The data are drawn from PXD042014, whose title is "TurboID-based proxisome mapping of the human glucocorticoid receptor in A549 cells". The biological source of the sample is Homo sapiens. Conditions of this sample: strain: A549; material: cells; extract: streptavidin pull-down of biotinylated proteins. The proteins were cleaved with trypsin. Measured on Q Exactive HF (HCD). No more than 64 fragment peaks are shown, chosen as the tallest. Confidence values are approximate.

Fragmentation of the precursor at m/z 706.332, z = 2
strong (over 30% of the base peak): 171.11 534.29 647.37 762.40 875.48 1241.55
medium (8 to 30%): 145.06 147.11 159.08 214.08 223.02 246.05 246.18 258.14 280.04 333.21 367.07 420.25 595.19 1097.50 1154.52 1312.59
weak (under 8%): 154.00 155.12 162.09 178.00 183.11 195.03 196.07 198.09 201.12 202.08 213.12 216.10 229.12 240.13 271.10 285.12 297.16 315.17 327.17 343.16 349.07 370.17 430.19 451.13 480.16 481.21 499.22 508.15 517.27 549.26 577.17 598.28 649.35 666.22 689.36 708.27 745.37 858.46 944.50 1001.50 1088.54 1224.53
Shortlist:
- VASGC(cys)LDINSSVK 90%
Modified residues: cysteinylation on C5; Formula: C56H98N16O22S2; Calculated monoisotopic mass: 1410.6483 Da; Share of listed intensity explained: 80%; Cleavages seen: 12 of 12; Protein match: Propionyl-CoA carboxylase beta chain, mitochondrial (PCCB, P05166); Location: 361-373; Taxon: Homo sapiens; Order not fixed by the main ion series: none
Peak labels: y1 at 147.11 | y2 at 246.18 | y3 at 333.21 | y4 at 420.25 | y5 at 534.29 | y6 at 647.37 | y7 at 762.40 | y8 at 875.48 | y9 at 1097.50 | y10 at 1154.52 | y11 at 1241.55 | y12 at 1312.59 | b2 at 171.11 | b3 at 258.14 | b4 at 315.17 | y5-17 at 517.27 | y7-17 at 745.37 | y8-17 at 858.46 | y11-17 at 1224.53 | b3-18 at 240.13 | b4-18 at 297.16 | int SG at 145.06 | int AS at 159.08 | int ASG-18 at 198.09 | int LD-28 at 201.12 | int NS at 202.08 | int ASG at 216.10 | int LD at 229.12 | int GC(cys) at 280.04 | int DIN at 343.16 | int SGC(cys)-18 at 349.07 | int SGC(cys) at 367.07 | int C(cys)LD at 451.13 | int SGC(cys)L at 480.16 | int GC(cys)LD at 508.15